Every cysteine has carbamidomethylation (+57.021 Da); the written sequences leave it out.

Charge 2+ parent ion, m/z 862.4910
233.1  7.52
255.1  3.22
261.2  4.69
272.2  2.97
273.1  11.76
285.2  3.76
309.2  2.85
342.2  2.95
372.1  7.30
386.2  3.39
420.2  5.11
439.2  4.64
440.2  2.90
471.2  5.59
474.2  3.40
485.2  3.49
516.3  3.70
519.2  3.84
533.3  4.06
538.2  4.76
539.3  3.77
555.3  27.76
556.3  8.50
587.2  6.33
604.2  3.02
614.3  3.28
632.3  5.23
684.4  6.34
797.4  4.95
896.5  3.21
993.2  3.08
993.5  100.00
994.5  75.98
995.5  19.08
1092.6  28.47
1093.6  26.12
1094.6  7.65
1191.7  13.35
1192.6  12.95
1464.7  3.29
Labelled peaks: 272.2 y2 +PR; 555.3 y5 +PVS; 684.4 y6 +E; 797.4 y7 +I; 896.5 y8 +V; 993.5 y9 +P; 1092.6 y10 +V; 1191.7 y11 +V; 261.2 b2 +LF; 533.3 b5 +SGQ; 632.3 b6 +V; 255.1 y2-NH3; 342.2 y3-NH3; 516.3 b5-NH3; 614.3 b6-H2O; 233.1 a2; 604.2 a6; 556.3 y5 iso1; 994.5 y9 iso1
Peptide: LFSGQVVPVIEPVSPR
Conf.: almost certain, 99%
Mods: none
Calculated mass: 1722.9669 Da
Precursor mass error: +0.3 ppm
Intensity explained: 68%
Cleavages seen: 9 of 15
Species: Trichodesmium erythraeum
Observed mass: 1722.967 Da

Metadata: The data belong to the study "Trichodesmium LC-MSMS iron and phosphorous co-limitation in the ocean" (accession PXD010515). The sample was sourced from Trichodesmium erythraeum IMS101. Experimental condition: strain: IMS101. The enzyme used for digestion was trypsin. The spectra were recorded on Orbitrap Fusion. MS2 resolution: low (0.5 m/z tolerance).